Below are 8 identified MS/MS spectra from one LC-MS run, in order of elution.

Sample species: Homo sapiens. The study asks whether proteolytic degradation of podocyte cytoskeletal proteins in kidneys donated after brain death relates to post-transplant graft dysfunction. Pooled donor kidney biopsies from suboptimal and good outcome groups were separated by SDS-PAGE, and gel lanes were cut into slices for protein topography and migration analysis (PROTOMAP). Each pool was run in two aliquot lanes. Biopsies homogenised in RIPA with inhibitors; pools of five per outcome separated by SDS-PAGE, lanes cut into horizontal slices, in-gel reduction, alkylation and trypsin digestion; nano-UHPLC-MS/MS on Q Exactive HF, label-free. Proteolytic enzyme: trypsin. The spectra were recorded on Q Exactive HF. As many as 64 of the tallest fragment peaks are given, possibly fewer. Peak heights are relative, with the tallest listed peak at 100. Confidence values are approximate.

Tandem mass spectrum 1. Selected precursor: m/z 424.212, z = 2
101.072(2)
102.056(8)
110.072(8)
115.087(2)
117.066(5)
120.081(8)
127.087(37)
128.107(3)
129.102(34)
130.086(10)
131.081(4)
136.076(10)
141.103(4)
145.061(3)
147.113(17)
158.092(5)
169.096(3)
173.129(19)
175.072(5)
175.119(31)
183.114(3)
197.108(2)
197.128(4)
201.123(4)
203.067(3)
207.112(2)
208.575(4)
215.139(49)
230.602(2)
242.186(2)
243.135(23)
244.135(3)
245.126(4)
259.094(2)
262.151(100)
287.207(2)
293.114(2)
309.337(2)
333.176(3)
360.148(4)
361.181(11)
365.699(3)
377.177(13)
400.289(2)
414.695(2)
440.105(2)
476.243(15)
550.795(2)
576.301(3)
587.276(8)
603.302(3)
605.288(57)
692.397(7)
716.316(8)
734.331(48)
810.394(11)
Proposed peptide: IEEVDSR (prob. 99%)
Formula: C34H58N10O15 | Cleavages seen: 6 of 6 | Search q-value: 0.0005 | Neutral mass: 846.409 Da
Ions assigned: 102.056 imm. E, 158.092 y1-NH3, 175.072 internal-DS-CO, 175.119 y1, 203.067 internal-DS, 215.139 a2, 243.135 b2, 245.126 y2-NH3, 259.094 internal-EE, 262.151 y2, 360.148 y3-NH3, 377.177 y3, 476.243 y4, 587.276 y5-H2O, 605.288 y5, 716.316 y6-H2O, 734.331 y6

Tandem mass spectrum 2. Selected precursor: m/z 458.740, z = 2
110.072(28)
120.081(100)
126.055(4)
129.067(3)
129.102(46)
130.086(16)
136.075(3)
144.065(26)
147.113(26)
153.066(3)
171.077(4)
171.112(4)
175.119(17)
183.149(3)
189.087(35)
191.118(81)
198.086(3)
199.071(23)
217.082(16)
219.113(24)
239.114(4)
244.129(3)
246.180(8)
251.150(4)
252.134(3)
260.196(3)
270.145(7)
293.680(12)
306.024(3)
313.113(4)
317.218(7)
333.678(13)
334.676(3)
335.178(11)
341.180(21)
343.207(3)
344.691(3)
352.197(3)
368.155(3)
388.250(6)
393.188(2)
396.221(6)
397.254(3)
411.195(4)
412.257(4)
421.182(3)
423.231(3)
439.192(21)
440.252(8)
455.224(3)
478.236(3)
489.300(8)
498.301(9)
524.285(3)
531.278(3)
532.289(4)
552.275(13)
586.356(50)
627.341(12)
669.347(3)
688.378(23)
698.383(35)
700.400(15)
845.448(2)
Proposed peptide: DTNPTAAVK (prob. 99%)
Formula: C38H65N11O15 | Cleavages seen: 7 of 8 | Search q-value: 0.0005 | Neutral mass: 915.465 Da
Ions assigned: 129.102 y1-H2O, 130.086 y1-NH3, 147.113 y1, 189.087 a2, 199.071 b2-H2O, 217.082 b2, 244.129 internal-TAA, 246.180 y2, 252.134 internal-PTA-H2O, 270.145 internal-PTA, 293.680 y6^2, 313.113 b3-H2O, 317.218 y3, 341.180 internal-PTAA, 388.250 y4, 440.252 internal-PTAAV, 489.300 y5, 586.356 y6, 700.400 y7

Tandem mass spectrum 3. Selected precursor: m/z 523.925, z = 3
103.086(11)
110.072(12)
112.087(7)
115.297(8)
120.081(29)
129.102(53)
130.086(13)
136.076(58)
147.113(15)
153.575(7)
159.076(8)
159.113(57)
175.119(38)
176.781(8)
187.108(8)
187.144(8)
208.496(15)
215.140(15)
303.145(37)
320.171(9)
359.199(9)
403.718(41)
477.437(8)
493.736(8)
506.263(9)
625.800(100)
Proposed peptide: YRPSMEGYRAPSR (prob. 90%)
Formula: C67H104N22O20S | Cleavages seen: 4 of 12 | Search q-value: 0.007 | Neutral mass: 1568.753 Da
Ions assigned: 112.087 imm. R-NH3, 136.076 imm. Y, 175.119 y1, 303.145 b2-NH3, 320.171 b2, 359.199 y3, 403.718 y7^2, 625.800 y11^2

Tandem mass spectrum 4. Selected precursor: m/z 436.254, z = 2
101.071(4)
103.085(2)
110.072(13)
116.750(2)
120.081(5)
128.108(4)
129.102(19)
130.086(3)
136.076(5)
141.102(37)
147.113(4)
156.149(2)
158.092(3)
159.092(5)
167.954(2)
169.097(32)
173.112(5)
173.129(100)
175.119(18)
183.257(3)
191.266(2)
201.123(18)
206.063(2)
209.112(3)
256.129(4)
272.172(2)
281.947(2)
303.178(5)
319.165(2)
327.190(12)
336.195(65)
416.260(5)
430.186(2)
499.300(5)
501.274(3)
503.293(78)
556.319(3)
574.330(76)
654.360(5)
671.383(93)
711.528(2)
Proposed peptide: SLPASLQR (prob. 99%)
Formula: C37H66N12O12 | Cleavages seen: 6 of 7 | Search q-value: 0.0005 | Neutral mass: 870.493 Da
Ions assigned: 101.071 imm. Q, 141.102 internal-PA-CO, 158.092 y1-NH3, 169.097 internal-PA, 173.129 a2, 175.119 y1, 201.123 b2, 256.129 internal-PAS, 303.178 y2, 327.190 y6-H2O^2, 336.195 y6^2, 416.260 y3, 503.293 y4, 556.319 y5-H2O, 574.330 y5, 654.360 y6-NH3, 671.383 y6

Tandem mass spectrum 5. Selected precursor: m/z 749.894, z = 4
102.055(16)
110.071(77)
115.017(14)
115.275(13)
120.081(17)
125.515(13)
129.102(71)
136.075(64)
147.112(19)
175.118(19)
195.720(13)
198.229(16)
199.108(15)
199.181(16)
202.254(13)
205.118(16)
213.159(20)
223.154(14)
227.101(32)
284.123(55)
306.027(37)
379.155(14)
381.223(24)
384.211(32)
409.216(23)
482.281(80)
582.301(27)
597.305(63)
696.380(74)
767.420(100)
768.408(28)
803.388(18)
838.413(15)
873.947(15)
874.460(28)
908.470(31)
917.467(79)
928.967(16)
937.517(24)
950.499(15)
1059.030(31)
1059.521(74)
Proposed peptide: ASLHGGEPTTIIRQDLGSPEGIAVDHLGR (prob. 90%)
Formula: C128H210N40O43 | Cleavages seen: 11 of 28 | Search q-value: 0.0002 | Neutral mass: 2995.547 Da
Ions assigned: 102.055 imm. E, 110.071 imm. H, 175.118 y1, 199.108 internal-PT, 227.101 internal-EP, 284.123 internal-GEP, 381.223 a4, 384.211 y7^2, 409.216 b4, 482.281 y4, 582.301 y11^2, 597.305 y5, 696.380 y6, 767.420 y7, 768.408 y15^2, 873.947 b17^2, 908.470 b18-H2O^2, 917.467 b18^2, 937.517 y9, 1059.030 b21^2

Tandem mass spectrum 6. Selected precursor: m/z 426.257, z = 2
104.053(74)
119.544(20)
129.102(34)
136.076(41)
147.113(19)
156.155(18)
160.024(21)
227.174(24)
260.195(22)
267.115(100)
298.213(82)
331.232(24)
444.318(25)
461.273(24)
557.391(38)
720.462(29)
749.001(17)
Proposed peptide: MYLLALK (prob. 99%)
Formula: C41H70N8O9S | Cleavages seen: 6 of 6 | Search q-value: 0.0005 | Neutral mass: 850.499 Da
Ions assigned: 104.053 imm. M, 129.102 y1-H2O, 136.076 imm. Y, 147.113 y1, 227.174 internal-LL, 260.195 y2, 267.115 a2, 298.213 internal-LLA, 331.232 y3, 444.318 y4, 461.273 internal-YLLA, 557.391 y5, 720.462 y6

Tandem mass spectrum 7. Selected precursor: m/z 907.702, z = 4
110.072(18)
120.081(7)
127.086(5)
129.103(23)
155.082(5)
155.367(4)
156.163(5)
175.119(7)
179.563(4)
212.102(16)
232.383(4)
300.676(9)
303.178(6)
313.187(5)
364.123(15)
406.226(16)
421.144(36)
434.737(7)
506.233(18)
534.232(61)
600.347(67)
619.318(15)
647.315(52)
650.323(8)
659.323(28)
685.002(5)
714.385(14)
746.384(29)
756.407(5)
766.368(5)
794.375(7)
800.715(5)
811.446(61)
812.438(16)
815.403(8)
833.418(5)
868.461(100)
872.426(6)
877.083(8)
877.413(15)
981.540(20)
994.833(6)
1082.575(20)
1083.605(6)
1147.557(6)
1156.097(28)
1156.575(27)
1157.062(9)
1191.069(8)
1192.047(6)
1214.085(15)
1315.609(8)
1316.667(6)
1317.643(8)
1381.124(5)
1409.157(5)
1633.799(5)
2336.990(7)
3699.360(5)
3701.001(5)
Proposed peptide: (pyro)-QDHGLIVSGPSKDPDLASGHGPYSFTLGPNPTVQR (prob. 90%)
Formula: C160H243N45O52 | Cleavages seen: 15 of 34 | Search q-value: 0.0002 | Neutral mass: 3626.779 Da
Ions assigned: 110.072 imm. H, 120.081 imm. F, 127.086 internal-GP-CO, 155.082 internal-GP, 175.119 y1, 212.102 internal-PN, 300.676 y5^2, 303.178 y2, 313.187 internal-PSK, 364.123 b3, 406.226 y7^2, 421.144 b4, 434.737 y8^2, 506.233 a5, 534.232 b5, 600.347 y5, 619.318 a6, 647.315 b6, 650.323 b13-H2O^2, 659.323 b13^2, 714.385 y6, 746.384 b7, 811.446 y7, 815.403 b8-H2O, 833.418 b8, 868.461 y8, 872.426 b9-H2O, 981.540 y9, 1082.575 y10, 1147.557 b23-H2O^2, 1156.097 y22^2, 1191.069 b24-H2O^2, 1315.609 b26-NH3^2, 1317.643 b13, 1409.157 b28^2

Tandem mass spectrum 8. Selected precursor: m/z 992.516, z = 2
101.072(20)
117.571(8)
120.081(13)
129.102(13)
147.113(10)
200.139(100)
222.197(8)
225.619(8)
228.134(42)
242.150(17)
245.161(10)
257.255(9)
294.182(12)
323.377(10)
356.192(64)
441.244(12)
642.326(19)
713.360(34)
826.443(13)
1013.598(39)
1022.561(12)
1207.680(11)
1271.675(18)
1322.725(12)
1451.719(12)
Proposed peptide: NIQLEDGKM(ox)ILASNFFK (prob. 99%)
Formula: C89H142N22O27S | Cleavages seen: 9 of 16 | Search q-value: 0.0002 | Neutral mass: 1983.017 Da
Ions assigned: 101.072 imm. Q, 120.081 imm. F, 129.102 y1-H2O, 147.113 y1, 200.139 a2, 228.134 b2, 242.150 internal-IQ, 294.182 y2, 356.192 b3, 441.244 y3, 642.326 y5, 713.360 b6, 826.443 y7, 1207.680 y11-CH4SO, 1271.675 b11